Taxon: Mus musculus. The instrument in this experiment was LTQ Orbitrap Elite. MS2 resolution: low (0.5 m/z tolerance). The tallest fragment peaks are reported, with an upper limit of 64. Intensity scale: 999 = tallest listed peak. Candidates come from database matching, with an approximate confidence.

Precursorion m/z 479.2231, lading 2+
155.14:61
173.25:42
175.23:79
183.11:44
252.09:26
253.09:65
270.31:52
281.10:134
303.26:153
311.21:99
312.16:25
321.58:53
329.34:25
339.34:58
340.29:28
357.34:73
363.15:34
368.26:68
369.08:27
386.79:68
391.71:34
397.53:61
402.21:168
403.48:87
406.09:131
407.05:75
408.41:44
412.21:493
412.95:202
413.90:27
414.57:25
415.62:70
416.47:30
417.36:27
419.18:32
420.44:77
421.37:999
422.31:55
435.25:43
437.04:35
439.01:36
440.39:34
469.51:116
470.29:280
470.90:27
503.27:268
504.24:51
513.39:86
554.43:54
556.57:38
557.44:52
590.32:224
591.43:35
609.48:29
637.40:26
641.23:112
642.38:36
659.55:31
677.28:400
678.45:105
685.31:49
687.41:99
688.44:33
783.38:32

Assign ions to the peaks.
677.28  y6
470.29  precursor-18(2+)
503.27  y4
590.32  y5
402.21  y3
303.26  y2
281.10  b2
678.45  y6 iso1
175.23  y1
357.34  b4-98
368.26  b3
253.09  a2
557.44  b6-98
270.31  b3-98
504.24  y4 iso1
685.31  b7-98
183.11  b2-98
591.43  y5 iso1
783.38  b7

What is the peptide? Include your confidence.
1. S[Phospho]ISSTVQR (prob. 0.99)

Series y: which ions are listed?
y1, y2, y3, y4, y5 and y6.

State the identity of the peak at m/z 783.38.
You are looking at b7 at m/z 783.38, which corresponds to the first 7 residues (SISSTVQ), charge 1+.